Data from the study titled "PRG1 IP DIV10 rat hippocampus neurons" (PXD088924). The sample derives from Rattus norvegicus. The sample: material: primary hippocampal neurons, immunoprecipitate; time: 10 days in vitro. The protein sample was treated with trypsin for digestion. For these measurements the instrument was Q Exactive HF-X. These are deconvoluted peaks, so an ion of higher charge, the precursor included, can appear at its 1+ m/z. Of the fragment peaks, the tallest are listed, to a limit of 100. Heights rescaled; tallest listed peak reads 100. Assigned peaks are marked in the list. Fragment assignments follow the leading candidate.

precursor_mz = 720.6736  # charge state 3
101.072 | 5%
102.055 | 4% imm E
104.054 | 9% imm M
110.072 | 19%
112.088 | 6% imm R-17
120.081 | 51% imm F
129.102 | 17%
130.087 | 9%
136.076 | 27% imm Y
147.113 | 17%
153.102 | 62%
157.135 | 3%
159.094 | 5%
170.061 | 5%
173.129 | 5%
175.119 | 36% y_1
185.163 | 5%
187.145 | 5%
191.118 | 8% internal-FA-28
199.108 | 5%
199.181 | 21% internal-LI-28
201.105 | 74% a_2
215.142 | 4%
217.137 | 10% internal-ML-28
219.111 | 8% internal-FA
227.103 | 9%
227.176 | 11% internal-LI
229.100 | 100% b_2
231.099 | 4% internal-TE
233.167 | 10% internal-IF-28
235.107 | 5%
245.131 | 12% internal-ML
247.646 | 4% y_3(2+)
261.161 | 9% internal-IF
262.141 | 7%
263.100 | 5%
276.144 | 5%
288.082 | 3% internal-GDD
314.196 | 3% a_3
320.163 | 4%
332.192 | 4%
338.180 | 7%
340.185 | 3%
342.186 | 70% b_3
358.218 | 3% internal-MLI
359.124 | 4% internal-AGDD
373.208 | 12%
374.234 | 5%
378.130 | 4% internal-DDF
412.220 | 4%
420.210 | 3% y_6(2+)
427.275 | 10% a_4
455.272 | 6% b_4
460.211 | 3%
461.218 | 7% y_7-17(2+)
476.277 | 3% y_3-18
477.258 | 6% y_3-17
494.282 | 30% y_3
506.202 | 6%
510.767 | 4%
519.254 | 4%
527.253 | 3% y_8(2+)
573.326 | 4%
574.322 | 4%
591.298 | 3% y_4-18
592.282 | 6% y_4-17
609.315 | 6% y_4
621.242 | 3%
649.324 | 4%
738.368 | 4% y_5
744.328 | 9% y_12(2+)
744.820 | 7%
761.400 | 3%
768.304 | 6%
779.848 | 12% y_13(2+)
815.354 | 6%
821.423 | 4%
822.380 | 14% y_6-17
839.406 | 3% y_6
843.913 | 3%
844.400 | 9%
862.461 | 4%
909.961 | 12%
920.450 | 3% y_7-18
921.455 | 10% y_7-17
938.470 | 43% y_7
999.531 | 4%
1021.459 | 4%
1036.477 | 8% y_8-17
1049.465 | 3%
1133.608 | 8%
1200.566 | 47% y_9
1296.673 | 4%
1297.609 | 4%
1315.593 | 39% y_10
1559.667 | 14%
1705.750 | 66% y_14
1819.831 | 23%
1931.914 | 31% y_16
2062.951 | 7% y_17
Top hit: PMLIFAGDDFDVTEDYRR 99%
Modifications: none; Calculated monoisotopic mass: 2158.9994 Da; Precursor error: -0.2 ppm; Intensity explained: 69%; Bonds covered: 15 of 17; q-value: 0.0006; Observed mass: 2158.999 Da; Stretches of unproven order: G7-D8, Y16-R17